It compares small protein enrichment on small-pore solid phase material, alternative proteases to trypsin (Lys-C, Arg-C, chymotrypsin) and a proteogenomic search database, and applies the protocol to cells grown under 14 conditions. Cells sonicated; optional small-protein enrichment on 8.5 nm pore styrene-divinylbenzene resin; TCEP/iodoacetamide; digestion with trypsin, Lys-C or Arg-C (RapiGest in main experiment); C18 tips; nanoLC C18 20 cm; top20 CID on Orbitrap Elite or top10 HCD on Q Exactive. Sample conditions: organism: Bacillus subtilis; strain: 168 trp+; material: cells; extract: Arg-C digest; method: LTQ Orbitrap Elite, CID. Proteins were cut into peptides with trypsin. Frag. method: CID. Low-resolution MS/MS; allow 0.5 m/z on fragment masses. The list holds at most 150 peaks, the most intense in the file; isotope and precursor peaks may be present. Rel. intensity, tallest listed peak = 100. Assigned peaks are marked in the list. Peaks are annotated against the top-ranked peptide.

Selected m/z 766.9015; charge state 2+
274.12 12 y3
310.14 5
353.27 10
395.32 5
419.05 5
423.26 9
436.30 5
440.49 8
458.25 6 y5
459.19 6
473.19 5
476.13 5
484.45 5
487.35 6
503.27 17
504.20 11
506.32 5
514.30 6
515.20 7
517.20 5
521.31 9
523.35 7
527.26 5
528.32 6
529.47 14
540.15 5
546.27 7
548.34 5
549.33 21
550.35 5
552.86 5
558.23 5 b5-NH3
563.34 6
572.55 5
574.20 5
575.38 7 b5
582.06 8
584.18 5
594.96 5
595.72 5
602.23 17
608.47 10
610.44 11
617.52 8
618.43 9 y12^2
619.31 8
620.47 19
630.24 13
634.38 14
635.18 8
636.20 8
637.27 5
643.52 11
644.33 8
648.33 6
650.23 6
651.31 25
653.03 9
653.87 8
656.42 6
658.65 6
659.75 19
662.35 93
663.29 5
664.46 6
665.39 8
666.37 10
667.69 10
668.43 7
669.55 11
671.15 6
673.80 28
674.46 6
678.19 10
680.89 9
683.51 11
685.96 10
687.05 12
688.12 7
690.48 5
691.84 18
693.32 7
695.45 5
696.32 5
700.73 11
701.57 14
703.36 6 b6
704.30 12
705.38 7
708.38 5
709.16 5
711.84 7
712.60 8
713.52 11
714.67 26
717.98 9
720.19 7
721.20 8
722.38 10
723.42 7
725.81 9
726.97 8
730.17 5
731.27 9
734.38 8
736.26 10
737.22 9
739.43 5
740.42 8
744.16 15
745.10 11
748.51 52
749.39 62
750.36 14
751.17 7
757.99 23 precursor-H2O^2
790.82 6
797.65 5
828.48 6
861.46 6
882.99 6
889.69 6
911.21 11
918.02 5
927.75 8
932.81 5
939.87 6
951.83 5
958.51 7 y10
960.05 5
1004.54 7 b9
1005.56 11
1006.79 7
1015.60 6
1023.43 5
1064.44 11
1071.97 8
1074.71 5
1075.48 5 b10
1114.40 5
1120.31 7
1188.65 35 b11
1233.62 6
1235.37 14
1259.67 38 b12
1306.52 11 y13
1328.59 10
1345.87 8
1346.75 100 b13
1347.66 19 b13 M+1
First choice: IIAYNKDGEAIASPA [0.99]
Modifications: none
Elemental formula: C68H109N17O23
Calculated monoisotopic mass: 1531.7882 Da
Share of listed intensity explained: 18%
Bonds covered: 9 of 14
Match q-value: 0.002
Measured neutral mass: 1531.788 Da
Order not shown by the fragments: Y4-N5, D7-E9, P14-A15